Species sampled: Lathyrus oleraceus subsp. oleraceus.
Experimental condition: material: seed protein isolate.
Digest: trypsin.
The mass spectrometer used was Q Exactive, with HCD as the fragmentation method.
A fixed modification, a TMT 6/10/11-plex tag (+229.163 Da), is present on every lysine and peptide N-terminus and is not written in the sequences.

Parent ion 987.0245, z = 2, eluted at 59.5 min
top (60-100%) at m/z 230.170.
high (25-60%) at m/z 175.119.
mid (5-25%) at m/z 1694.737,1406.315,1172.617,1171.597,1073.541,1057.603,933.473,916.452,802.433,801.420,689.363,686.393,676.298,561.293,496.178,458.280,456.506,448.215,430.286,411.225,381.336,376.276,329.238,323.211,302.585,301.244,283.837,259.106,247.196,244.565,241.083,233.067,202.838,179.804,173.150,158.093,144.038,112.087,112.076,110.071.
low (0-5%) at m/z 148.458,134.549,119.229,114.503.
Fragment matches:
- y1 +R, 175.119
- y4 +SGE, 448.215
- y5 +I, 561.293
- y6 +Q, 689.363
- y7 +L, 802.433
- y9 +RV, 1057.603
- y10 +D, 1172.617
- b1 +V, 329.238
- b2 +E, 458.280
- b4 +VE, 686.393
- b5 +D, 801.420
- b6 +D, 916.452
- b8 +RV, 1171.597
- y1-NH3, 158.093
- a1, 301.244
- a2, 430.286
- imm(R-NH3), 112.087
- cleaved tag, 230.170
Interpretation: VEVEDDRVLQISGER [90%]
Chemical formula: C80[13C]4H142N23[15N]O30; Monoisotopic mass: 1972.0428 Da; Precursor error: -4.2 ppm; Matched intensity: 61%; Bonds covered: 10 of 14; Observed mass: 1972.034 Da; Order taken from the database: V3-E4, R7-V8, S12-E14